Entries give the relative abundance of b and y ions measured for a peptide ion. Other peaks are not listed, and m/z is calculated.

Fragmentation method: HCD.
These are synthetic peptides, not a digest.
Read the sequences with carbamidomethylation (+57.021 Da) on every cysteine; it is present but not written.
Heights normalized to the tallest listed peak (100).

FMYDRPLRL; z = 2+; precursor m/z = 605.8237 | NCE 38
132.102 / 4 (y1); 249.674 / 2 (y4++); 279.116 / 33 (b2); 288.203 / 9 (y2)
327.724 / 100 (y5++); 442.180 / 3 (b3); 466.769 / 8 (y7++); 498.340 / 66 (y4)
532.289 / 8 (y8++); 540.276 / 17 (b8++); 557.206 / 6 (b4); 654.441 / 6 (y5)
713.308 / 20 (b5); 923.444 / 17 (b7); 1063.572 / 4 (y8)

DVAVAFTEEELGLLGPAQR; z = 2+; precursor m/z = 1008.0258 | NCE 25
175.119 / 4 (y1); 215.103 / 6 (b2); 286.140 / 29 (b3); 303.178 / 5 (y2)
374.215 / 1 (y3); 385.208 / 17 (b4); 456.245 / 20 (b5); 471.267 / 41 (y4)
528.289 / 100 (y5); 603.314 / 12 (b6); 641.373 / 38 (y6); 704.361 / 7 (b7)
754.457 / 17 (y7); 780.407 / 1 (y14++); 811.478 / 54 (y8); 833.404 / 4 (b8)
924.562 / 18 (y9); 962.447 / 7 (b9); 1053.605 / 12 (y10); 1091.489 / 16 (b10)
1182.648 / 18 (y11); 1204.573 / 12 (b11); 1261.595 / 17 (b12); 1311.690 / 17 (y12)
1374.679 / 14 (b13); 1412.738 / 27 (y13); 1487.763 / 6 (b14); 1544.784 / 3 (b15)
1559.806 / 20 (y14); 1630.844 / 23 (y15); 1729.912 / 1 (y16)

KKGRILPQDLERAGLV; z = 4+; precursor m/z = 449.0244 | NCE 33
118.086 / 96 (y1); 129.102 / 100 (b2++); 231.170 / 5 (y2); 235.664 / 1 (b4++)
257.197 / 3 (b2); 265.185 / 7 (b7+++); 292.206 / 2 (b5++); 307.871 / 2 (b8+++)
346.214 / 3 (b9+++); 348.748 / 34 (b6++); 379.232 / 1 (y7++); 383.908 / 1 (b10+++)
397.274 / 20 (b7++); 436.745 / 1 (y8++); 461.303 / 21 (b8++); 470.320 / 2 (b4)
478.956 / 9 (b12+++); 500.775 / 1 (y9++); 502.635 / 3 (b13+++); 515.330 / 14 (y5)
518.817 / 65 (b9++); 521.642 / 72 (b14+++); 559.337 / 24 (b15+++); 575.359 / 5 (b10++)
583.404 / 2 (b5); 639.880 / 5 (b11++); 644.373 / 50 (y6); 696.488 / 8 (b6)
717.931 / 18 (b12++); 740.436 / 1 (y13++); 753.449 / 1 (b13++); 757.457 / 8 (y7)
781.960 / 62 (b14++); 872.484 / 6 (y8); 1036.626 / 2 (b9)

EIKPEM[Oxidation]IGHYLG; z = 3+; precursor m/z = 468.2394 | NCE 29
189.123 / 64 (y2); 243.134 / 7 (b2); 245.126 / 7 (y4++); 352.187 / 21 (y3)
403.697 / 12 (y7++); 468.282 / 40 (b4); 489.246 / 19 (y4); 516.745 / 23 (y9++)
526.266 / 22 (b9++); 546.267 / 100 (y5); 580.792 / 68 (y10++); 607.797 / 8 (b10++)
659.351 / 82 (y6); 806.387 / 10 (y7); 1032.482 / 8 (y9)

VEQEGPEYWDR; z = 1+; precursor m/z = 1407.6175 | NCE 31
175.119 / 98 (y1); 639.289 / 41 (y4); 865.384 / 18 (y6); 922.405 / 100 (y7)
1179.506 / 47 (y9); 1233.506 / 14 (b10)

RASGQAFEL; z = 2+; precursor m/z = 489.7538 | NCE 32
132.102 / 24 (y1); 228.146 / 1 (b2); 250.632 / 8 (b5++); 261.145 / 4 (y2)
286.151 / 5 (b6++); 315.178 / 1 (b3); 359.685 / 1 (b7++); 372.199 / 3 (b4)
408.213 / 1 (y3); 500.258 / 34 (b5); 571.295 / 100 (b6); 718.363 / 48 (b7)
847.406 / 31 (b8)

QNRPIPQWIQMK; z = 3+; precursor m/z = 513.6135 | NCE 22
147.113 / 24 (y1); 305.177 / 20 (b5++); 353.703 / 14 (b6++); 406.212 / 10 (y3)
417.733 / 13 (b7++); 465.747 / 100 (y7++); 496.263 / 11 (b4); 510.772 / 13 (b8++)
519.296 / 31 (y4); 567.314 / 7 (b9++); 609.347 / 64 (b5); 705.375 / 52 (y5)
705.887 / 14 (y11++); 833.434 / 11 (y6); 834.458 / 8 (b7); 930.487 / 24 (y7)

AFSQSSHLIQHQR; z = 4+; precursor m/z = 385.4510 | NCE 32
175.119 / 40 (y1); 219.113 / 14 (b2); 220.622 / 17 (y3++); 303.178 / 27 (y2)
341.193 / 7 (y5++); 397.735 / 6 (y6++); 440.236 / 44 (y3); 466.265 / 36 (y7++)
509.781 / 14 (y8++); 553.297 / 35 (y9++); 568.295 / 69 (y4); 617.326 / 6 (y10++)
660.842 / 11 (y11++); 681.379 / 100 (y5); 794.463 / 67 (y6); 931.522 / 8 (y7)
1105.586 / 7 (y9)

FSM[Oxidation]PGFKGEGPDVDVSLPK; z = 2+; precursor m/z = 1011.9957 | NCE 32
147.113 / 6 (y1); 244.166 / 100 (y2); 357.250 / 4 (y3); 382.143 / 6 (b3)
444.282 / 12 (y4); 543.350 / 15 (y5); 658.377 / 4 (y6); 740.824 / 5 (b14++)
757.445 / 10 (y7); 821.428 / 43 (y16++); 938.461 / 5 (y18++); 997.445 / 6 (b9)
1026.547 / 15 (y10); 1155.589 / 5 (y11); 1212.611 / 26 (y12); 1340.706 / 6 (y13)

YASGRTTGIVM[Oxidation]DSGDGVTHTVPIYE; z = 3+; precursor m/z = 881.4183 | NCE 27
148.060 / 25 (y1); 235.108 / 7 (b2); 311.124 / 100 (y2); 322.140 / 1 (b3)
424.208 / 2 (y3); 454.235 / 4 (b9++); 503.769 / 4 (b10++); 521.261 / 69 (y4)
535.262 / 1 (b5); 577.287 / 6 (b11++); 620.329 / 2 (y5); 634.801 / 3 (b12++)
678.317 / 4 (b13++); 706.827 / 1 (b14++); 737.358 / 3 (b7); 764.341 / 3 (b15++)
792.852 / 1 (b16++); 794.379 / 4 (b8); 858.436 / 3 (y7); 907.463 / 19 (b9)
959.483 / 4 (y8); 961.439 / 10 (b19++); 1003.972 / 3 (y19++); 1006.532 / 15 (b10)
1011.963 / 34 (b20++); 1061.497 / 75 (b21++); 1110.024 / 10 (b22++); 1115.573 / 3 (y10)
1153.567 / 5 (b11); 1166.566 / 56 (b23++); 1204.574 / 3 (y23++); 1230.600 / 2 (y11)
1248.097 / 5 (b24++); 1268.594 / 5 (b12); 1287.622 / 4 (y12); 1489.681 / 2 (y14)
1527.674 / 4 (b15); 1683.764 / 1 (b17)

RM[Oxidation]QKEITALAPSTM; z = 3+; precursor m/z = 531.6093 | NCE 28
150.058 / 97 (y1); 251.106 / 49 (y2); 304.144 / 2 (b2); 345.174 / 7 (b5++)
401.716 / 10 (b6++); 432.202 / 4 (b3); 435.191 / 26 (y4); 452.239 / 4 (b7++)
487.758 / 17 (b8++); 506.228 / 4 (y5); 544.300 / 33 (b9++); 579.819 / 100 (b10++)
628.345 / 13 (b11++); 671.861 / 20 (b12++); 689.340 / 4 (b5); 722.385 / 19 (b13++)
802.424 / 4 (b6); 974.509 / 3 (b8); 1087.593 / 6 (b9); 1158.630 / 13 (b10)

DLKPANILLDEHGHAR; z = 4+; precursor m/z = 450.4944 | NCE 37
175.119 / 23 (y1); 192.111 / 1 (y3++); 220.622 / 1 (y4++); 229.118 / 17 (b2)
246.156 / 15 (y2); 289.151 / 60 (y5++); 312.155 / 1 (y8+++); 320.177 / 1 (b6++)
353.673 / 22 (y6++); 357.213 / 4 (b3); 383.215 / 20 (y3); 411.186 / 42 (y7++)
440.236 / 100 (y4); 454.266 / 1 (b4); 467.728 / 55 (y8++); 518.607 / 1 (b14+++)
525.303 / 12 (b5); 577.295 / 42 (y5); 580.812 / 1 (y10++); 637.834 / 1 (y11++)
639.346 / 30 (b6); 673.352 / 1 (y12++); 706.338 / 19 (y6); 721.879 / 1 (y13++)
752.430 / 10 (b7); 821.365 / 32 (y7); 865.514 / 1 (b8); 934.449 / 10 (y8)
1047.533 / 3 (y9); 1160.617 / 1 (y10)

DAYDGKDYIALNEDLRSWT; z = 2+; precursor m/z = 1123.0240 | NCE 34
187.071 / 11 (b2); 350.135 / 9 (b3); 465.162 / 9 (b4); 522.183 / 4 (b5)
549.278 / 11 (y4); 650.278 / 10 (b6); 662.362 / 69 (y5); 765.305 / 29 (b7)
777.389 / 11 (y6); 890.947 / 4 (y15++); 906.432 / 13 (y7); 928.368 / 15 (b8)
948.460 / 4 (y16++); 1020.474 / 42 (y8); 1041.452 / 8 (b9); 1112.490 / 4 (b10)
1133.559 / 35 (y9); 1204.596 / 100 (y10); 1317.680 / 37 (y11); 1480.743 / 32 (y12)
1595.770 / 39 (y13)

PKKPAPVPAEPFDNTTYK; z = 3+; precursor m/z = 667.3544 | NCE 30
147.113 / 8 (y1); 226.155 / 17 (b2); 310.200 / 8 (b6++); 354.250 / 12 (b3)
359.734 / 42 (b7++); 408.261 / 17 (b8++); 411.224 / 4 (y3); 443.779 / 21 (b9++)
493.235 / 69 (y8++); 508.300 / 51 (b10++); 512.271 / 4 (y4); 522.340 / 11 (b5)
556.827 / 2 (b11++); 557.756 / 2 (y9++); 619.393 / 3 (b6); 626.314 / 11 (y5)
641.801 / 54 (y11++); 718.461 / 59 (b7); 741.341 / 14 (y6); 823.907 / 2 (y15++)
886.551 / 6 (b9); 887.954 / 4 (y16++); 888.410 / 16 (y7); 952.002 / 2 (y17++)
985.463 / 100 (y8); 1015.594 / 22 (b10); 1114.505 / 12 (y9); 1185.542 / 14 (y10)
1282.595 / 23 (y11)